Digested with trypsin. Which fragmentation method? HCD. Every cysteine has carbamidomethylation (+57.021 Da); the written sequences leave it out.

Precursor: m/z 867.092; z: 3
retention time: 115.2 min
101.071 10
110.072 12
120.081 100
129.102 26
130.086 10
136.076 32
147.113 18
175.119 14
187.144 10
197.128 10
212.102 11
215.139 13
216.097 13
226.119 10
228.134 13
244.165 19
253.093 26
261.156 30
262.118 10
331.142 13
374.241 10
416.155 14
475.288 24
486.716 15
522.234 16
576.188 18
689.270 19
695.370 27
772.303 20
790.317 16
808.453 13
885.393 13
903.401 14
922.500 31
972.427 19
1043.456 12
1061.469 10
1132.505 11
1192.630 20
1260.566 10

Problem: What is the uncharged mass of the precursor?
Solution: 2598.254 Da, the result of (m/z minus 1.00728) times 3.

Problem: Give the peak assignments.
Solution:
147.113	y1
261.156	y2
374.241	y3
475.288	y4
695.370	y6
808.453	y7
922.500	y8
1192.630	y11
253.093	b2
416.155	b3
576.188	b4
689.270	b5
790.317	b6
903.401	b7
1061.469	b9
1132.505	b10
1260.566	b12
129.102	y1-H2O
130.086	y1-NH3
772.303	b6-H2O
885.393	b7-H2O
972.427	b8-H2O
486.716	b8-H2O++
1043.456	b9-H2O
522.234	b9-H2O++
187.144	IT-CO internal
197.128	IT-H2O internal
215.139	IT internal
228.134	NL internal
262.118	GFG internal
110.072	immonium H
120.081	immonium F
136.076	immonium Y

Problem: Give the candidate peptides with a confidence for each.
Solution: {"DHYCITLSAAAGFGNVNLGYTLNK": "near certain, 99%"}

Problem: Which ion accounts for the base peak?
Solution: m/z 120.081 is due to immonium F, that is, the immonium ion of phenylalanine.

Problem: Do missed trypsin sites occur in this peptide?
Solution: The peptide contains none.